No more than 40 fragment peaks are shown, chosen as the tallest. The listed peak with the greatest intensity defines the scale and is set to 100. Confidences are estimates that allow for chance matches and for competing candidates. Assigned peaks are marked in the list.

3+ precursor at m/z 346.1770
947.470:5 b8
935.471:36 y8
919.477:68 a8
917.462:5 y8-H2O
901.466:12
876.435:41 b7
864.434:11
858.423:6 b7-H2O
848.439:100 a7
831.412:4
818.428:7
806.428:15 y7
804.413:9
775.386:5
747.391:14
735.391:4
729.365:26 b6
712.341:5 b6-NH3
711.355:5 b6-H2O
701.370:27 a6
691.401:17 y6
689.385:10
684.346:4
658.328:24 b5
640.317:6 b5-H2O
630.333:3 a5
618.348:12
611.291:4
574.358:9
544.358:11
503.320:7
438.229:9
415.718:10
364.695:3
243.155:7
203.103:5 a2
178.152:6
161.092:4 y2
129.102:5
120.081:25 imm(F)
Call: TEDRRAFAA - almost certain
Modified residues: none | Molecular formula: C43H69N15O15 | Intensity explained: 72% | Bond coverage: 7 of 8 | Protein: Multifunctional protein CAD (CAD, P27708) | Residues: 512-520 | Protein's organism: Homo sapiens | Observed mass: 1035.509 Da

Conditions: Species of origin: Homo sapiens. The sample: strain: HCT116; material: colon cancer cells. Sample preparation did not include digestion with a protease. Mass spectrometer: Orbitrap Fusion Lumos.